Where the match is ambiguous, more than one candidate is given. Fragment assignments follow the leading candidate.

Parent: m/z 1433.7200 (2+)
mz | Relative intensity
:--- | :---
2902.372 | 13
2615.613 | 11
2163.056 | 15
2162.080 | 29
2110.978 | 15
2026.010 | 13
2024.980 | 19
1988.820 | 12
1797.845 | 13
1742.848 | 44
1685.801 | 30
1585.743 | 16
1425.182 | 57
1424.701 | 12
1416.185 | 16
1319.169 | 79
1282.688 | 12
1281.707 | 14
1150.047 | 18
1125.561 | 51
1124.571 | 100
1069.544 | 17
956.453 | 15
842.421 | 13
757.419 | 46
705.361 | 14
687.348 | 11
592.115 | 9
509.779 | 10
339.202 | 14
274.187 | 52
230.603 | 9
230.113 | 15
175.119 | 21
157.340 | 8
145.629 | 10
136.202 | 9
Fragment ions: y1 = 175.119, y2 = 274.187, y7 = 757.419, y10 = 1124.571, y14 = 1585.743, y18 = 2024.980, y19 = 2162.080, y20²⁺ = 1150.047, y23²⁺ = 1319.169, b2 = 230.113, b6 = 705.361, b7 = 842.421, b8 = 956.453, b9 = 1069.544, b11 = 1281.707, b15 = 1742.848, b6-H2O = 687.348, precursor-H2O²⁺ = 1424.701, precursor-NH3²⁺ = 1425.182, int(QPL) = 339.202
Proposed peptide: TQPLQHHNLLVC(+57.02)SVN(+0.98)GFYPGSIEVR
P(correct): 90%
Mods: carbamidomethylation on C12 and deamidation on N15 | Precursor error: +0.8 ppm | Intensity explained: 70% | Cleavages seen: 11 of 24 | Protein's organism: Homo sapiens | Precursor neutral mass: 2865.425 Da | Stretches of unproven order: T1-Q2, P3-Q5, L10-V11, C12-N15, G16-Y18, P19-E23

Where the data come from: The sample is from Homo sapiens. Experimental condition: material: formalin-fixed paraffin-embedded tumor tissue; clinical group: diffuse large B-cell lymphoma; mixed: patient tumor and super-SILAC cell line standard; extract: tryptic peptides, strong anion exchange fractionation. The sample was digested using trypsin. Method used for fragmentation: HCD.